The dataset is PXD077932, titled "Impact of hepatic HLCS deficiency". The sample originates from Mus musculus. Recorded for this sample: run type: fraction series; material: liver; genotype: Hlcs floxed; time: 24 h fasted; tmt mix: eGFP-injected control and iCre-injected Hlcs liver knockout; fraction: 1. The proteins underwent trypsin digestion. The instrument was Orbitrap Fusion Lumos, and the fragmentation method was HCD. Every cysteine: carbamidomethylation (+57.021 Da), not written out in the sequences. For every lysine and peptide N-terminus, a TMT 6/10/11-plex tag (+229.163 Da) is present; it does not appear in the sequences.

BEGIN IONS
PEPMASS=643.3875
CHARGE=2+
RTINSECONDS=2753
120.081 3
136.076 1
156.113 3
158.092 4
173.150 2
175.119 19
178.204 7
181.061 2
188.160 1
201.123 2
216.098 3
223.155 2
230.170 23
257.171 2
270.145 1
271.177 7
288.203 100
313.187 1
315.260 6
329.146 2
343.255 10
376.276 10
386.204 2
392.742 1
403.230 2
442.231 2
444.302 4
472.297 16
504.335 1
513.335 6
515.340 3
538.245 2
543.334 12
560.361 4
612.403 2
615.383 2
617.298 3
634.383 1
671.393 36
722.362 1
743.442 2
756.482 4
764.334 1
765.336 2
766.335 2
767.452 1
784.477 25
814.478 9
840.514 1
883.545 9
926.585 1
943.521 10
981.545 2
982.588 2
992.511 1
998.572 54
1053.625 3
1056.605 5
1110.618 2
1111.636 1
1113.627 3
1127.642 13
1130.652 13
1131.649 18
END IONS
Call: LEAQLVDLR
Probability correct: 99%
Close rivals: none
PTMs: only the fixed ones; Formula: C54[13C]4H101N14[15N]O17; Monoisotopic mass: 1284.7604 Da; Mass error: +0.0 ppm; Bonds covered: 8 of 8; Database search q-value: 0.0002; Taxon: Mus musculus; Precursor neutral mass: 1284.760 Da; Order not shown by the fragments: none
Annotation:
y1-NH3+: 158.092
y1+: 175.119
intact tag: 230.170
y2-NH3+: 271.177
y2+: 288.203
int. AQL: 313.187
a1+: 315.260
int. EAQ: 329.146
b1+: 343.255
y3-NH3+: 386.204
y3+: 403.230
int. EAQL: 442.231
a2+: 444.302
b2+: 472.297
a3+: 515.340
b3+: 543.334
y5+: 615.383
parent-H2O++: 634.383
b4+: 671.393
y6+: 743.442
a5+: 756.482
b5-NH3+: 767.452
b5+: 784.477
y7+: 814.478
b6+: 883.545
y8+: 943.521
b7-NH3+: 981.545
b7+: 998.572